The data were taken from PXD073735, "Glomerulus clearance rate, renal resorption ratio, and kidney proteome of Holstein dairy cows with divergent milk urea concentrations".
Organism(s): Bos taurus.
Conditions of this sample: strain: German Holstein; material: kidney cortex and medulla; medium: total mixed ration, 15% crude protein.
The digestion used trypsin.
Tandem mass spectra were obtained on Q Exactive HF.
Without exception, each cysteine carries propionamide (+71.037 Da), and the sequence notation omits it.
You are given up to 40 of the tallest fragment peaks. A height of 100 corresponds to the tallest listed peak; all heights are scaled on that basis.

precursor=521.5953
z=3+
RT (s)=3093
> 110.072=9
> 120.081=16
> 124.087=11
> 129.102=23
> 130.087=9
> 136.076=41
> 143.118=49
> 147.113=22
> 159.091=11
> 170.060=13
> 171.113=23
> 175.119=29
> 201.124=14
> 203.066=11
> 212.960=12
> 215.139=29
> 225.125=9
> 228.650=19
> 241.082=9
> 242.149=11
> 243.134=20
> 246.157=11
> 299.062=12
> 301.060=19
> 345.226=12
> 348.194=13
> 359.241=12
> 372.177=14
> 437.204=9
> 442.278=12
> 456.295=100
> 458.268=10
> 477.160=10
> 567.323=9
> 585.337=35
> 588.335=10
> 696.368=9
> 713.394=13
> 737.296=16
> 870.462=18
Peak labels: 175.119 y1 | 246.157 y2 | 359.241 y3 | 456.295 y4 | 228.650 y4 2+ | 585.337 y5 | 713.394 y6 | 243.134 b2 | 372.177 b3 | 737.296 b6 | 567.323 y5-H2O | 696.368 y6-NH3 | 348.194 y6-H2O 2+ | 225.125 b2-H2O | 215.139 a2 | 242.149 int(LQ) | 136.076 Y immonium
What it could be: {"LEESYDLQEPLAR": "very strong, 99%"}
Calculated monoisotopic mass: 1561.7624 Da; Mass error: +1.1 ppm; Bonds covered: 9 of 12; From protein: Leukocyte elastase inhibitor (SERPINB1, Q1JPB0); Protein positions: 277-289; Stretches of unproven order: L1-E2, S4-D6